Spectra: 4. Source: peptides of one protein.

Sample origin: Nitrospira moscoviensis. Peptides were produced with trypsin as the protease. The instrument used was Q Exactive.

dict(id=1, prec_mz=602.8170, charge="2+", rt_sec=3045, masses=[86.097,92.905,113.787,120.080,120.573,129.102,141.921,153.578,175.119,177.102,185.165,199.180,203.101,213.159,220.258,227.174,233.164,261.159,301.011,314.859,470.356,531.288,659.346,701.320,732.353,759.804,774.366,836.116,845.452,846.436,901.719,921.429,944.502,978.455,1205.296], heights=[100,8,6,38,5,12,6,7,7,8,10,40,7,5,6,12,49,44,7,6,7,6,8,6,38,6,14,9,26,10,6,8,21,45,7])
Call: ILGFDQTARPS (confidence 99%)
Labelled peaks: y2 (203.10), y5 (531.29), y6 (659.35), y7 (774.37), y8 (921.43), y9 (978.46), b2 (227.17), b8 (846.44), a2 (199.18), imm(L/I) (86.10), imm(F) (120.08)

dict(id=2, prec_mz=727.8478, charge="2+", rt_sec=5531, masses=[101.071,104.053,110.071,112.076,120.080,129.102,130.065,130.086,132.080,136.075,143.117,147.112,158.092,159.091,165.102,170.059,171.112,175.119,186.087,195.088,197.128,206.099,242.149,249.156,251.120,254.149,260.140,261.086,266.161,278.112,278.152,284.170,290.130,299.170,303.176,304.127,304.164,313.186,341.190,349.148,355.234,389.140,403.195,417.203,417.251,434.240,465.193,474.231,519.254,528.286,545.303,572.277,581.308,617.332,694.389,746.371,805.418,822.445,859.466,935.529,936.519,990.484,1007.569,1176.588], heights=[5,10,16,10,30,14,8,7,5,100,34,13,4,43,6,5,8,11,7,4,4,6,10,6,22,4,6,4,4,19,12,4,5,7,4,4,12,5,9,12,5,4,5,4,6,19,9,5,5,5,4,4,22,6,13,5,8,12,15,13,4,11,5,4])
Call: MFWMLEYLGHK (confidence 99%)
Labelled peaks: y1 (147.11), y2 (284.17), y3 (341.19), y5 (617.33), y6 (746.37), y7 (859.47), y8 (990.48), y9 (1176.59), b3 (465.19), y1-H2O (129.10), y1-NH3 (130.09), y2-H2O (266.16), a2 (251.12), int. LG-CO (143.12), int. LG (171.11), int. GH (195.09), imm(M) (104.05), imm(H) (110.07), imm(F) (120.08), imm(Y) (136.08), imm(W) (159.09)

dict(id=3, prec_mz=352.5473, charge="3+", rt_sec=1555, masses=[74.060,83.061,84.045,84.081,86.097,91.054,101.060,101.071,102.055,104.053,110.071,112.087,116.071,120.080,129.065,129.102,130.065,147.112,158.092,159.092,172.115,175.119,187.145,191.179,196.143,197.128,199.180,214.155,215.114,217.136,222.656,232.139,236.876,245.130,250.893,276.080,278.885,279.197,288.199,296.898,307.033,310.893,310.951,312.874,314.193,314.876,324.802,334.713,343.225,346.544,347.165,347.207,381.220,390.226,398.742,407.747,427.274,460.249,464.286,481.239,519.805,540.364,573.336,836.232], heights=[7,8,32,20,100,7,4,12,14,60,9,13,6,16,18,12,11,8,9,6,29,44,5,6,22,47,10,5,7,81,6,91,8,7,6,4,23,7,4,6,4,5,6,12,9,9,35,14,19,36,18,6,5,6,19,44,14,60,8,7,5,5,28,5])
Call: QIEQILRR (confidence 99%)
Labelled peaks: y1 (175.12), y3²⁺ (222.66), y4²⁺ (279.20), y5²⁺ (343.23), y6²⁺ (407.75), y7²⁺ (464.29), y1-NH3 (158.09), y2-NH3 (314.19), y3-NH3 (427.27), y4-NH3 (540.36), y5-NH3²⁺ (334.71), y6-H2O²⁺ (398.74), b4-H2O (481.24), a1 (101.07), a2 (214.16), precursor-H2O³⁺ (346.54), imm(E-H2O) (84.05), imm(L/I) (86.10), imm(E) (102.06), imm(R-NH3) (112.09)

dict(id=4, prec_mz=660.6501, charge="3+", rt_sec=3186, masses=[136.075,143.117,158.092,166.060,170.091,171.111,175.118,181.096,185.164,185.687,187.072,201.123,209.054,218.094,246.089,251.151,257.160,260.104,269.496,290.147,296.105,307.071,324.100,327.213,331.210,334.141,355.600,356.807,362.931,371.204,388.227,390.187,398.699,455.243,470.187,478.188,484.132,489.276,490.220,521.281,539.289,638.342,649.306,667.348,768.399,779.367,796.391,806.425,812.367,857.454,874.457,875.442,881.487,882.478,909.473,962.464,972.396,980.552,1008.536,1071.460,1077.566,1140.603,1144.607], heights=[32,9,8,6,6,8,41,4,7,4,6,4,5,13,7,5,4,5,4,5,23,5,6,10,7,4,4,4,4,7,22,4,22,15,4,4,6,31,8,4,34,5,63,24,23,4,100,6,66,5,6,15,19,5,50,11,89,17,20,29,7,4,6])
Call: GIRPDQELVC[Carbamidomethyl]YC[Carbamidomethyl]TGGVR (confidence 99%)
Labelled peaks: y1 (175.12), y3 (331.21), y4 (388.23), y5 (489.28), y6 (649.31), y7 (812.37), y8 (972.40), y9 (1071.46), b2 (171.11), b3 (327.21), b5 (539.29), b6 (667.35), b7 (796.39), b7²⁺ (398.70), b8 (909.47), b8²⁺ (455.24), b9 (1008.54), y1-NH3 (158.09), y2-NH3 (257.16), y4-NH3 (371.20), y8-NH3²⁺ (478.19), b5-H2O (521.28), b7-NH3 (779.37), b7-NH3²⁺ (390.19), a2 (143.12), a7 (768.40), a9 (980.55), int. VC[Carbamidomethyl] (260.10), int. C[Carbamidomethyl]Y-CO (296.11), int. C[Carbamidomethyl]Y (324.10), int. PDQE (470.19), int. C[Carbamidomethyl]YC[Carbamidomethyl] (484.13), imm(Y) (136.08)

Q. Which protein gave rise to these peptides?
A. Sulfurtransferase (NITMOv2_3597, A0A0K2GGM9).

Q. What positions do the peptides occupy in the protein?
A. QIEQILRR (66-73), MFWMLEYLGHK (98-108), GIRPDQELVCYCTGGVR (222-238), ILGFDQTARPS (282-292).

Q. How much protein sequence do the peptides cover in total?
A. The sequence coverage is 47 of 292 residues, equal to 16%.